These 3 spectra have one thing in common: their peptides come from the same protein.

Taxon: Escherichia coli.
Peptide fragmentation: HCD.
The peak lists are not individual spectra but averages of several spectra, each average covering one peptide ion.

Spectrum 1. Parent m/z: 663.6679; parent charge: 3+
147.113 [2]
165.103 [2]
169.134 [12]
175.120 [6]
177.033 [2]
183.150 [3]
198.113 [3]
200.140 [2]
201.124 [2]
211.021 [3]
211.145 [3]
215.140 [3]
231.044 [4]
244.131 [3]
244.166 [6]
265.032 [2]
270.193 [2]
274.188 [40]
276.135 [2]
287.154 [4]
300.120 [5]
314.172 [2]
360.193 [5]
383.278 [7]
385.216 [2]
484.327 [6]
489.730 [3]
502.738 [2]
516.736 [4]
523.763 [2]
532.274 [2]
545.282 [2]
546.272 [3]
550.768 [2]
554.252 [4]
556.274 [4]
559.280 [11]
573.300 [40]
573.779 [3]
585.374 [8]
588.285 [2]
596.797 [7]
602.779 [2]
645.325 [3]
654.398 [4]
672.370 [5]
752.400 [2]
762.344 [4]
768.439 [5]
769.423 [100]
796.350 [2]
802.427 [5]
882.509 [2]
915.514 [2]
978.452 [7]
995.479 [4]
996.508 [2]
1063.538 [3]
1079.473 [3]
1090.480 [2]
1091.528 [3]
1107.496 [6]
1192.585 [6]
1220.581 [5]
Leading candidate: RLLTTC(gsh)NIPVPSDVR, probability 99%
Peak labels:
147.113 [2] unassigned
165.103 [2] unassigned
169.134 [12] unassigned
175.120 [6] y1
177.033 [2] unassigned
183.150 [3] internal IP-CO
198.113 [3] unassigned
200.140 [2] unassigned
201.124 [2] unassigned
211.021 [3] unassigned
211.145 [3] internal IP
215.140 [3] internal LT
231.044 [4] unassigned
244.131 [3] unassigned
244.166 [6] unassigned
265.032 [2] unassigned
270.193 [2] b2
274.188 [40] y2
276.135 [2] unassigned
287.154 [4] y5++
300.120 [5] internal PSD
314.172 [2] unassigned
360.193 [5] unassigned
383.278 [7] b3
385.216 [2] y7++
484.327 [6] b4
489.730 [3] unassigned
502.738 [2] unassigned
516.736 [4] unassigned
523.763 [2] unassigned
532.274 [2] unassigned
545.282 [2] unassigned
546.272 [3] unassigned
550.768 [2] unassigned
554.252 [4] b7++
556.274 [4] y5-NH3
559.280 [11] unassigned
573.300 [40] y5
573.779 [3] unassigned
585.374 [8] b5
588.285 [2] unassigned
596.797 [7] unassigned
602.779 [2] unassigned
645.325 [3] unassigned
654.398 [4] unassigned
672.370 [5] y6
752.400 [2] y7-NH3
762.344 [4] unassigned
768.439 [5] unassigned
769.423 [100] y7
796.350 [2] unassigned
802.427 [5] unassigned
882.509 [2] y8
915.514 [2] unassigned
978.452 [7] unassigned
995.479 [4] unassigned
996.508 [2] unassigned
1063.538 [3] unassigned
1079.473 [3] unassigned
1090.480 [2] unassigned
1091.528 [3] unassigned
1107.496 [6] b7
1192.585 [6] a8
1220.581 [5] b8

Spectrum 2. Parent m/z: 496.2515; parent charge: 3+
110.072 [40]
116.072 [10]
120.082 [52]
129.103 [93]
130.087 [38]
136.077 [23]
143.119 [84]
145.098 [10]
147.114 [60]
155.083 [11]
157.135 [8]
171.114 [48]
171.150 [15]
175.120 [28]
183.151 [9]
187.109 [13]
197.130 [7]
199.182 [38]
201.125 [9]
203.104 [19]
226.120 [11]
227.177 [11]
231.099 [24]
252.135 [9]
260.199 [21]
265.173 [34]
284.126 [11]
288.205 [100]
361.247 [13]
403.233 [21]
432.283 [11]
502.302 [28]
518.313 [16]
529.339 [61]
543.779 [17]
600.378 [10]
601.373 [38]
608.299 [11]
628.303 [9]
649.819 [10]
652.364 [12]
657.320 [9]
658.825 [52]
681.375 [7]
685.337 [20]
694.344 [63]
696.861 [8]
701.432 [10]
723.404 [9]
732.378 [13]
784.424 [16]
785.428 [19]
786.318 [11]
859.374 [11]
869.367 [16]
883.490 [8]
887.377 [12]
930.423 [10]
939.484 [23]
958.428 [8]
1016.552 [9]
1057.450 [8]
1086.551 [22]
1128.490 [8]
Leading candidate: VATEFSETAPATLK, carrying a sodium ion in place of a proton (+21.982 Da) at an undetermined site, probability 99%
Peak labels:
110.072 [40] unassigned
116.072 [10] unassigned
120.082 [52] imm. F
129.103 [93] y1-H2O
130.087 [38] y1-NH3
136.077 [23] unassigned
143.119 [84] a2
145.098 [10] unassigned
147.114 [60] y1
155.083 [11] unassigned
157.135 [8] unassigned
171.114 [48] b2
171.150 [15] unassigned
175.120 [28] unassigned
183.151 [9] unassigned
187.109 [13] unassigned
197.130 [7] unassigned
199.182 [38] unassigned
201.125 [9] unassigned
203.104 [19] internal TE-CO
226.120 [11] unassigned
227.177 [11] unassigned
231.099 [24] internal TE
252.135 [9] unassigned
260.199 [21] y2
265.173 [34] y5++
284.126 [11] unassigned
288.205 [100] unassigned
361.247 [13] y3
403.233 [21] unassigned
432.283 [11] y4
502.302 [28] unassigned
518.313 [16] unassigned
529.339 [61] y5
543.779 [17] y10++
600.378 [10] y6
601.373 [38] unassigned
608.299 [11] y11++
628.303 [9] unassigned
649.819 [10] y12-H2O++
652.364 [12] unassigned
657.320 [9] unassigned
658.825 [52] y12++
681.375 [7] unassigned
685.337 [20] y13-H2O++
694.344 [63] y13++
696.861 [8] unassigned
701.432 [10] unassigned
723.404 [9] unassigned
732.378 [13] unassigned
784.424 [16] unassigned
785.428 [19] unassigned
786.318 [11] unassigned
859.374 [11] unassigned
869.367 [16] b8-H2O
883.490 [8] unassigned
887.377 [12] b8
930.423 [10] a9
939.484 [23] y9
958.428 [8] b9
1016.552 [9] unassigned
1057.450 [8] unassigned
1086.551 [22] y10
1128.490 [8] unassigned

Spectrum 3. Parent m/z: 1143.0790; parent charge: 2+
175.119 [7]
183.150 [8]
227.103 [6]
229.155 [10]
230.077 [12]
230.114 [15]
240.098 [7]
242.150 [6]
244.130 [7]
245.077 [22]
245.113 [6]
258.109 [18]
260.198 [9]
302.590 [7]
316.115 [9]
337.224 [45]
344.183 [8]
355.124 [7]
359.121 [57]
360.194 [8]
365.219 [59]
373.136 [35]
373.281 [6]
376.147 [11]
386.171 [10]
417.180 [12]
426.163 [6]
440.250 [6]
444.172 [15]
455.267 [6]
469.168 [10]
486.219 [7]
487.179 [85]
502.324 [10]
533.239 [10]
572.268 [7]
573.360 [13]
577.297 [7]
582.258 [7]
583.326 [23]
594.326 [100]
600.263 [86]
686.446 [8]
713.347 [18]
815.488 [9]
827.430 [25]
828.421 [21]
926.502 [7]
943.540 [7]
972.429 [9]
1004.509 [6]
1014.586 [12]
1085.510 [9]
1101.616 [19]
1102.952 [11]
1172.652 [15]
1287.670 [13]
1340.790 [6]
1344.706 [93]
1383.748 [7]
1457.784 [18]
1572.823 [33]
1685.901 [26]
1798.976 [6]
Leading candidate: (carb)-ADEQILDIGDASAQELAEILK, probability 99%
Peak labels:
175.119 [7] unassigned
183.150 [8] unassigned
227.103 [6] unassigned
229.155 [10] unassigned
230.077 [12] b2
230.114 [15] internal ASA
240.098 [7] internal EQ-H2O
242.150 [6] internal QI
244.130 [7] unassigned
245.077 [22] internal DE
245.113 [6] unassigned
258.109 [18] internal EQ
260.198 [9] y2
302.590 [7] unassigned
316.115 [9] unassigned
337.224 [45] unassigned
344.183 [8] unassigned
355.124 [7] internal DEQ-H2O
359.121 [57] b3
360.194 [8] unassigned
365.219 [59] unassigned
373.136 [35] internal DEQ
373.281 [6] y3
376.147 [11] unassigned
386.171 [10] unassigned
417.180 [12] unassigned
426.163 [6] unassigned
440.250 [6] unassigned
444.172 [15] unassigned
455.267 [6] unassigned
469.168 [10] b4-H2O
486.219 [7] internal DEQI
487.179 [85] b4
502.324 [10] y4
533.239 [10] unassigned
572.268 [7] a5
573.360 [13] y5
577.297 [7] unassigned
582.258 [7] b5-H2O
583.326 [23] unassigned
594.326 [100] unassigned
600.263 [86] b5
686.446 [8] y6
713.347 [18] b6
815.488 [9] y7
827.430 [25] unassigned
828.421 [21] unassigned
926.502 [7] unassigned
943.540 [7] y8
972.429 [9] unassigned
1004.509 [6] unassigned
1014.586 [12] y9
1085.510 [9] unassigned
1101.616 [19] y10
1102.952 [11] unassigned
1172.652 [15] y11
1287.670 [13] y12
1340.790 [6] unassigned
1344.706 [93] y13
1383.748 [7] unassigned
1457.784 [18] y14
1572.823 [33] y15
1685.901 [26] y16
1798.976 [6] y17

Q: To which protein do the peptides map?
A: Phosphoglycerate kinase (pgk, P0A799).

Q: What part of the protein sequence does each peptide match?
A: RLLTTCNIPVPSDVR (244-258), VATEFSETAPATLK (259-272), ADEQILDIGDASAQELAEILK (279-299).

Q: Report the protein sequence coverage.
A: Together they cover 50 out of 387 residues (13%).